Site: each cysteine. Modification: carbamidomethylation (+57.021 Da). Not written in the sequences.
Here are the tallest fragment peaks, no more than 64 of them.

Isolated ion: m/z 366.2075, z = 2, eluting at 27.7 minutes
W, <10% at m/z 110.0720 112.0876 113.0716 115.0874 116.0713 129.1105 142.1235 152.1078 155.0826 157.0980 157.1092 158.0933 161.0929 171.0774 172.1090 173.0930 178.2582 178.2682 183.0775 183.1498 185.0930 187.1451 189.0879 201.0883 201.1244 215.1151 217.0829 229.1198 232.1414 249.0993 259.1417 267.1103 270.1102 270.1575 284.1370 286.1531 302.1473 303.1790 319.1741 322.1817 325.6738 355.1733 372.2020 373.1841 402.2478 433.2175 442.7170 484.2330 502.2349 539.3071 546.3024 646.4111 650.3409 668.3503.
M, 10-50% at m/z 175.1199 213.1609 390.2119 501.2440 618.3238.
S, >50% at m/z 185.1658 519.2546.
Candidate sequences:
#1 IVEASGR, probability 99%
Formula: C30H54N10O11
Calculated mass: 730.3974 Da
Precursor mass error: +4.2 ppm
Share of listed intensity explained: 78%
Backbone bonds with an ion: 6 of 6
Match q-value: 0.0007
Neutral mass: 730.400 Da
Peak identities: 112.0876 (imm(R-NH3)), 157.1092 (y1-H2O), 158.0933 (y1-NH3), 173.0930 (internal EA-CO), 175.1199 (y1), 183.0775 (internal EA-H2O), 185.1658 (a2), 201.0883 (internal EA), 201.1244 (internal VE-CO), 213.1609 (b2), 215.1151 (y2-NH3), 229.1198 (internal VE), 232.1414 (y2), 302.1473 (y3-NH3), 319.1741 (y3), 372.2020 (y4-H2O), 373.1841 (y4-NH3), 390.2119 (y4), 501.2440 (y5-H2O), 519.2546 (y5), 618.3238 (y6)

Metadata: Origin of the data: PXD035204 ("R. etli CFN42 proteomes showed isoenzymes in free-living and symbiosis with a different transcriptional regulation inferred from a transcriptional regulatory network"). The analysed material came from Rhizobium etli CFN 42. Experimental condition: strain: CFN42; material: bacteroids from root nodules; setting: symbiosis with Phaseolus vulgaris; time: 18 days post-inoculation. enzyme=trypsin. Instrument used: LTQ. Fragmentation used: HCD.